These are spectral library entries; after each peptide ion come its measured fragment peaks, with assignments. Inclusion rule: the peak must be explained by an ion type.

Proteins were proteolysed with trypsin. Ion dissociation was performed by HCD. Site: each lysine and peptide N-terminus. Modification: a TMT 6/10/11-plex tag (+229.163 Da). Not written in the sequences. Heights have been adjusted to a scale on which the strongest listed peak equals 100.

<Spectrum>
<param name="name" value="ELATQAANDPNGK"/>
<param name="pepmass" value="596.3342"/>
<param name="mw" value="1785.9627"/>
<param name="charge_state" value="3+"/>
<peaks>
<ion mass_to_charge="101.072" rel_int="9" annotation="imm(Q)"/>
<ion mass_to_charge="115.088" rel_int="3" annotation="internal AA-CO"/>
<ion mass_to_charge="143.083" rel_int="3" annotation="internal AA"/>
<ion mass_to_charge="186.089" rel_int="3" annotation="internal AN"/>
<ion mass_to_charge="212.105" rel_int="10" annotation="internal PN"/>
<ion mass_to_charge="230.079" rel_int="5" annotation="internal ND"/>
<ion mass_to_charge="230.116" rel_int="4" annotation="internal TQ"/>
<ion mass_to_charge="230.172" rel_int="13" annotation="intact tag"/>
<ion mass_to_charge="257.128" rel_int="2" annotation="internal AAN"/>
<ion mass_to_charge="301.117" rel_int="5" annotation="internal AND"/>
<ion mass_to_charge="314.190" rel_int="14" annotation="y4-NH3²⁺"/>
<ion mass_to_charge="322.702" rel_int="59" annotation="y4²⁺"/>
<ion mass_to_charge="359.216" rel_int="12" annotation="b1"/>
<ion mass_to_charge="372.155" rel_int="5" annotation="internal AAND"/>
<ion mass_to_charge="376.280" rel_int="6" annotation="y1"/>
<ion mass_to_charge="380.217" rel_int="6" annotation="y5²⁺"/>
<ion mass_to_charge="433.302" rel_int="29" annotation="y2"/>
<ion mass_to_charge="444.304" rel_int="2" annotation="a2"/>
<ion mass_to_charge="472.302" rel_int="16" annotation="b2"/>
<ion mass_to_charge="515.346" rel_int="2" annotation="a3"/>
<ion mass_to_charge="530.318" rel_int="8" annotation="y3-NH3"/>
<ion mass_to_charge="543.339" rel_int="35" annotation="b3"/>
<ion mass_to_charge="547.345" rel_int="30" annotation="y3"/>
<ion mass_to_charge="563.298" rel_int="3" annotation="y9-H2O²⁺"/>
<ion mass_to_charge="563.789" rel_int="2" annotation="y9-NH3²⁺"/>
<ion mass_to_charge="590.330" rel_int="4" annotation="precursor-H2O³⁺"/>
<ion mass_to_charge="626.378" rel_int="18" annotation="b4-H2O"/>
<ion mass_to_charge="644.397" rel_int="100" annotation="y4"/>
<ion mass_to_charge="744.456" rel_int="3" annotation="a5"/>
<ion mass_to_charge="754.436" rel_int="5" annotation="b5-H2O"/>
<ion mass_to_charge="759.428" rel_int="9" annotation="y5"/>
<ion mass_to_charge="772.447" rel_int="30" annotation="b5"/>
<ion mass_to_charge="826.462" rel_int="2" annotation="b6-NH3"/>
<ion mass_to_charge="843.485" rel_int="20" annotation="b6"/>
<ion mass_to_charge="856.443" rel_int="4" annotation="y6-NH3"/>
<ion mass_to_charge="873.471" rel_int="10" annotation="y6"/>
<ion mass_to_charge="914.522" rel_int="12" annotation="b7"/>
<ion mass_to_charge="927.479" rel_int="2" annotation="y7-NH3"/>
<ion mass_to_charge="944.513" rel_int="3" annotation="y7"/>
<ion mass_to_charge="1028.571" rel_int="6" annotation="b8"/>
<ion mass_to_charge="1126.568" rel_int="3" annotation="b9-NH3"/>
<ion mass_to_charge="1143.597" rel_int="21" annotation="b9"/>
</peaks>
</Spectrum>
Confidence in the match: 98%